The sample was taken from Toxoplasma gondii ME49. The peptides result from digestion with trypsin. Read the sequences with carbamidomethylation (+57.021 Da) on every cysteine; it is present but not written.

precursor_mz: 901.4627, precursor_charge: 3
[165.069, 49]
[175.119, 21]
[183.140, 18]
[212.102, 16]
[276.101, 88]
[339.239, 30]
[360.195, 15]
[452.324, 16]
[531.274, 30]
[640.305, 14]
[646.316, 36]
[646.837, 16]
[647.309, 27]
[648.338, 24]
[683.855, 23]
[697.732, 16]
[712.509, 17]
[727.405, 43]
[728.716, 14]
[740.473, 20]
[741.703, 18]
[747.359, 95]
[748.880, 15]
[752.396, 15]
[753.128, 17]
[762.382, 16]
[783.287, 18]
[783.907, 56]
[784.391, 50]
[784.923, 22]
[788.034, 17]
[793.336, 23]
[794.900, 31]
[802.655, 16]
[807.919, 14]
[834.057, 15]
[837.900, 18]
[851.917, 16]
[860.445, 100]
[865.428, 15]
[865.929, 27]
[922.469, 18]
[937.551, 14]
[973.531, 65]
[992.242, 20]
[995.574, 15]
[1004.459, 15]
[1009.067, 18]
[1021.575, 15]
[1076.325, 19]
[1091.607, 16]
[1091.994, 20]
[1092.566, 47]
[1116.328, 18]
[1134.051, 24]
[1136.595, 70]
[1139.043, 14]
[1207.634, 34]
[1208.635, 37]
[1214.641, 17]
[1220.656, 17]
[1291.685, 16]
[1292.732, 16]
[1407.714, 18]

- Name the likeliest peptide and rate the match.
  {"M(ox)QPIKIPLGDGEAEAYILTDQEVR": 0.99}

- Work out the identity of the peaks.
  175.12 is y1; 646.32 is y5; 747.36 is y6; 860.45 is y7; 973.53 is y8; 1136.60 is y9; 1207.63 is y10; 1407.71 is y12; 276.10 is b2; 937.55 is b8; 648.34 is b12++; 683.86 is b13++; 865.43 is b16++; 212.10 is b2-CH4SO; 1092.57 is b10-NH3; 339.24 is internal PIK; 452.32 is internal PIKI; 865.93 is b16++ isotope; 1208.64 is y10 isotope